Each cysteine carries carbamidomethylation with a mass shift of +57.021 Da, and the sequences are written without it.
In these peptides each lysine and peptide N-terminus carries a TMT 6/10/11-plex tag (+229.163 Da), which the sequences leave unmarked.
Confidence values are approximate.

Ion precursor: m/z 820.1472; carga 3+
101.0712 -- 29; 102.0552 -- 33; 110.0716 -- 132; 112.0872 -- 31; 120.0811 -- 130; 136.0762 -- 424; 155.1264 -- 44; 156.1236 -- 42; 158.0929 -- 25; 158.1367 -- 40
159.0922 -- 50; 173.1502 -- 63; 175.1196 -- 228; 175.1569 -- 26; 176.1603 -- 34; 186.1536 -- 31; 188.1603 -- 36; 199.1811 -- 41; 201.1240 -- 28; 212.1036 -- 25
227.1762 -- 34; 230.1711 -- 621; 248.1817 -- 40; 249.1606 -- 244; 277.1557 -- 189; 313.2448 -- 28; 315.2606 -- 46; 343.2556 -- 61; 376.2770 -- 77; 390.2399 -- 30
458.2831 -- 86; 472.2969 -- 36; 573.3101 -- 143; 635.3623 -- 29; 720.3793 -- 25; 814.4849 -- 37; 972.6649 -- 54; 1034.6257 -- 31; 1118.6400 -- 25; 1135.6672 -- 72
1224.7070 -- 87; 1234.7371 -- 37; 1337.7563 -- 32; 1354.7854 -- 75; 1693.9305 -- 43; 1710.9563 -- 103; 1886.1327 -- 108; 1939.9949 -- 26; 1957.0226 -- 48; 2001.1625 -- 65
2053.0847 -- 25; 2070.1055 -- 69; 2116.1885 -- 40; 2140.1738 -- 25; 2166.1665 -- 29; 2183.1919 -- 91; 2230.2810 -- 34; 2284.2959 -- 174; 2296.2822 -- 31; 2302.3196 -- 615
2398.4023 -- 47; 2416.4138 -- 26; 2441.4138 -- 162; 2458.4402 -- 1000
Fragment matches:
  175.1196 y1
  1034.6257 y8
  1135.6672 y9
  1234.7371 y10
  1886.1327 y13
  2001.1625 y14
  2116.1885 y15
  343.2556 b1
  458.2831 b2
  573.3101 b3
  720.3793 b4
  1224.7070 b6
  158.0929 y1-NH3
  1118.6400 y9-NH3
  315.2606 a1
  2458.4402 prec
  112.0872 imm(R-NH3)
  120.0811 imm(F)
  230.1711 whole tag
Peptide candidates: {"LDDFFKVTGSLSSAKR": "confident"}
Theoretical neutral mass: 2457.4200 Da
Error: -0.1 ppm
Protein match: Flap endonuclease 1 (FEN1, P39748)
Species: Homo sapiens
Neutral mass: 2457.420 Da
Order taken from the database: F5-K6, G9-K15

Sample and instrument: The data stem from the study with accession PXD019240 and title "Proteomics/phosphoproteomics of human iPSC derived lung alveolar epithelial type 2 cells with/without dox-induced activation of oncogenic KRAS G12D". Species: Homo sapiens. Sample details: strain: iPSC line with NKX2-1 GFP and SFTPC tdTomato reporters; material: iPSC-derived alveolar epithelial type 2 cells; genotype: doxycycline-inducible KRAS G12D in AAVS1; extract: whole proteome; tmt mix: doxycycline vs vehicle. Enzyme used for proteolysis: trypsin. Source instrument: Q Exactive HF-X. Where isotope peaks gave a fragment's charge, it was converted to its singly charged m/z.